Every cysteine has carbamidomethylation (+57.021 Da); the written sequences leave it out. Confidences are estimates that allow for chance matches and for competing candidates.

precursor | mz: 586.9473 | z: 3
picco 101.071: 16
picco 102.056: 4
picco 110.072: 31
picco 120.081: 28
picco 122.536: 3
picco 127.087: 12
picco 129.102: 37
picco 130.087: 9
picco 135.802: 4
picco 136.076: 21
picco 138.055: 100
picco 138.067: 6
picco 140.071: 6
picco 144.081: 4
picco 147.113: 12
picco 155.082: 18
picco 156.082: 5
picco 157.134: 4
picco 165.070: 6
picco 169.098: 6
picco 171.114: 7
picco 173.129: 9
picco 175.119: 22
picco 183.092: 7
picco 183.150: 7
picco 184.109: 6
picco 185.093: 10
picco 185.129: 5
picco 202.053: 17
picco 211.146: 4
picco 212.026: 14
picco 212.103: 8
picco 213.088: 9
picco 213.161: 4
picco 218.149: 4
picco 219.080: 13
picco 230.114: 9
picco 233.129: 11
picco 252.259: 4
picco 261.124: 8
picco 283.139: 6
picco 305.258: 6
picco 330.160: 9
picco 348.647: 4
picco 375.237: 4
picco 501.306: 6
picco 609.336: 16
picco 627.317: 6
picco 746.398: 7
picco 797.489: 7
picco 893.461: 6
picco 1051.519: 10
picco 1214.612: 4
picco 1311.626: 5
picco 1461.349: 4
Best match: AM(ox)QTPYGTFHSIAYR
How sure: confident
PTMs: oxidation on M2
Precursor mass error: +0.3 ppm
Explained intensity: 33%
Backbone bonds with an ion: 8 of 14
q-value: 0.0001
Precursor neutral mass: 1757.820 Da
Fragment assignments:
mz,ion
101.07,Q immonium
110.07,H immonium
120.08,F immonium
136.08,Y immonium
155.08,b2-64
175.12,y1
219.08,b2
283.14,b3-64
609.34,y5
746.40,y6
893.46,y7
1051.52,y9
1214.61,y10
1311.63,y11

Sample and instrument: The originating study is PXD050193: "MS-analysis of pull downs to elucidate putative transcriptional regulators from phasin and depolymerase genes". Sample origin: Cupriavidus necator H16. Biotinylated promoter DNA on streptavidin magnetic beads pulled down proteins from French-press lysates. Eluates were separated by SDS-PAGE, then in-gel reduced, alkylated and trypsin-digested, and desalted on C18 StageTips. Analysis used a 50 cm C18 nanoLC column on a Q Exactive HF, DDA top10 HCD. Experimental condition: strain: Re2058/pCB113 (derived from H16); material: promoter pull-down eluate from crude protein extract; medium: mineral salts medium with canola oil and urea; treatment: promoter DNA pull-down. Proteins were digested with trypsin. The mass spectrometer used for acquisition was Q Exactive HF. Fragment m/z values are singly charged equivalents where a charge could be assigned, and as recorded otherwise.